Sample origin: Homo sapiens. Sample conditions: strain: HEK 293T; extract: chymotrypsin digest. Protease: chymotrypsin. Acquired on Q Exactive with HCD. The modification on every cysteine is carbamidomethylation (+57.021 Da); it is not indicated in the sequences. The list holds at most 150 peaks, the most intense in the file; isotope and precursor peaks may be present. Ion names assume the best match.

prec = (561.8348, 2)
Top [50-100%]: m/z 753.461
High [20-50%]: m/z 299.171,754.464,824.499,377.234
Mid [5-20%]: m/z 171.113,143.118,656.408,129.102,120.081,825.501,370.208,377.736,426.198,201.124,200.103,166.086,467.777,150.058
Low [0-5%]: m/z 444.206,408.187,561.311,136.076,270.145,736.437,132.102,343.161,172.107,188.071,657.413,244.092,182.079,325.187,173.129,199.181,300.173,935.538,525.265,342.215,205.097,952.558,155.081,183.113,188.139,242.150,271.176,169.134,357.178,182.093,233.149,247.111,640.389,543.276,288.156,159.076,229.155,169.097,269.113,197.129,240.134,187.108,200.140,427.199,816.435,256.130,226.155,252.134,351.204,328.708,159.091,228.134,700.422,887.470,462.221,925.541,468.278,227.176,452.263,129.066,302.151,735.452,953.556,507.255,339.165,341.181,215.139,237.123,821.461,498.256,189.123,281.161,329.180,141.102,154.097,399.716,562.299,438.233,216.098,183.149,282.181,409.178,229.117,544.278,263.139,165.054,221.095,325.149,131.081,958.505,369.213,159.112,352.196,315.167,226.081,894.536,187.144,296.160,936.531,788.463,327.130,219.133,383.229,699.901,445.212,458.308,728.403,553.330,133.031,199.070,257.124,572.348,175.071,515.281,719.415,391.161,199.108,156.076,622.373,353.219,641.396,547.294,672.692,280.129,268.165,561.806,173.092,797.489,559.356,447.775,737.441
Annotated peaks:
y1	132.102
internal-AP-CO	141.102
a2	143.118
internal-AP	169.097
b2	171.113
internal-QA-CO	172.107
y2	189.123
internal-PT	199.108
internal-QA	200.103
internal-LQ	242.150
a3	271.176
b3-H2O	281.161
internal-PPT	296.160
b3	299.171
b3 isotope	300.173
y6++	328.708
a4	342.215
b4-H2O	352.196
b4	370.208
y7++	377.234
y7++ isotope	377.736
internal-PPTR	452.263
y4	458.308
b9++	467.777
b9++ isotope	468.278
y5	559.356
y6	656.408
y6 isotope	657.413
y7-H2O	735.452
y7-NH3	736.437
y7-NH3 isotope	737.441
y7	753.461
y7 isotope	754.464
b8	821.461
y8	824.499
y8 isotope	825.501
y9-NH3	935.538
y9	952.558
y9 isotope	953.556
Call: GLQAPPTRIGL
Probability correct: 0.99
Modified residues: none
Taxon: Homo sapiens
Neutral mass: 1121.655 Da